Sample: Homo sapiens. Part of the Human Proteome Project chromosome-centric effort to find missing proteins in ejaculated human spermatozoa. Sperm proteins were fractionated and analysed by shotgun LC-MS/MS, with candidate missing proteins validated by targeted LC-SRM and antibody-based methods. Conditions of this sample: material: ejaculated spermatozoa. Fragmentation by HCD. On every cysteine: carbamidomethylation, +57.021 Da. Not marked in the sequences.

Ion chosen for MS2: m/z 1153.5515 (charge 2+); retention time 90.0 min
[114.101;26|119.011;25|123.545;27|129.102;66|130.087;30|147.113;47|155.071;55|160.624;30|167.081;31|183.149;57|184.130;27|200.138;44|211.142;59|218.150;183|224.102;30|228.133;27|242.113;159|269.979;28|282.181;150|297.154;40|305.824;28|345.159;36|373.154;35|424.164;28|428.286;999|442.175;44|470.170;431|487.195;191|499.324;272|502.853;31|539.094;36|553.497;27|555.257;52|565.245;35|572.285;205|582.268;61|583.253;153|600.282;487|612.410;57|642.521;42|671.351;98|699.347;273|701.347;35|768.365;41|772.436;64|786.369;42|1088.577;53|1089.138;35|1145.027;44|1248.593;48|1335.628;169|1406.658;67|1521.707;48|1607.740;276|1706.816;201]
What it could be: {"PGSMNIVSNASCTTNCLAPLAK": "secure, 99%"}
Mods: only the fixed ones | Molecular formula: C94H160N28O33S3 | Calculated mass: 2305.0865 Da | Share of listed intensity explained: 88% | Cleavages seen: 16 of 21 | From protein: Glyceraldehyde-3-phosphate dehydrogenase, testis-specific (GAPDHS, O14556) | Species: Homo sapiens | Observed mass: 2305.088 Da
Ion assignments:
ion	m/z
y_1 +K	147.11
y_2 +A	218.15
y_4 +PL	428.29
y_5 +A	499.32
y_6 +L	612.41
y_7 +C	772.44
y_10 +TTN	1088.58
y_11 +C	1248.59
y_12 +S	1335.63
y_13 +A	1406.66
y_15 +SN	1607.74
y_16 +V	1706.82
b_3 +PGS	242.11
b_4 +M	373.15
b_5 +N	487.20
b_6 +I	600.28
b_7 +V	699.35
b_8 +S	786.37
y_1-H2O	129.10
y_1-NH3	130.09
y_2-H2O	200.14
b_3-H2O	224.10
b_5-NH3	470.17
b_6-H2O	582.27
b_6-NH3	583.25
b_8-H2O	768.37
a_4	345.16
a_6	572.29
a_7	671.35
precursor-NH3++	1145.03
PL-CO internal	183.15
PL internal	211.14
NI internal	228.13
LAP internal	282.18